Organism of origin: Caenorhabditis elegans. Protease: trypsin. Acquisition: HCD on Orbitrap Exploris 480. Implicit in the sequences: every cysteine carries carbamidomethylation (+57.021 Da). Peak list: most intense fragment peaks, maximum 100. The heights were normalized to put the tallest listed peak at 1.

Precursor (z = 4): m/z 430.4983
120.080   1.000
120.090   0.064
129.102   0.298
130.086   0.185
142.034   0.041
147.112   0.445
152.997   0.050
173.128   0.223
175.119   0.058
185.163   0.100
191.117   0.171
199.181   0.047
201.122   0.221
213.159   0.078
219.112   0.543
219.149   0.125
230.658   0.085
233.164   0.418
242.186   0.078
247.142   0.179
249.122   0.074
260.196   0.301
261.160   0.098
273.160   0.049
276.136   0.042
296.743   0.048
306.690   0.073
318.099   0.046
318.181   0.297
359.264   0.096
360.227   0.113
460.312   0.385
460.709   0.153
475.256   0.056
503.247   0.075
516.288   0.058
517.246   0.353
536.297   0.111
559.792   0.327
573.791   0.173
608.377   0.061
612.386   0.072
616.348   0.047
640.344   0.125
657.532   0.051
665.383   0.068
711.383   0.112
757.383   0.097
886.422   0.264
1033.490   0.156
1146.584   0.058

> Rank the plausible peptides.
LFEDKREDLITVLK
ID confidence: confident

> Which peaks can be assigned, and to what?
| m/z | ion |
|---|---|
| 147.11 | y1 |
| 260.20 | y2 |
| 359.26 | y3 |
| 460.31 | y4 |
| 230.66 | y4(2+) |
| 665.38 | y11(2+) |
| 261.16 | b2 |
| 1033.49 | b8 |
| 517.25 | b8(2+) |
| 1146.58 | b9 |
| 573.79 | b9(2+) |
| 129.10 | y1-H2O |
| 130.09 | y1-NH3 |
| 242.19 | y2-H2O |
| 233.16 | a2 |
| 173.13 | internal TV-CO |
| 185.16 | internal VL-CO |
| 201.12 | internal TV |
| 213.16 | internal VL |
| 120.08 | immonium F |

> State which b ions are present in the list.
b2, b8 and b9.

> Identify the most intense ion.
The ion at m/z 120.080 is immonium F, corresponding to the immonium ion of phenylalanine.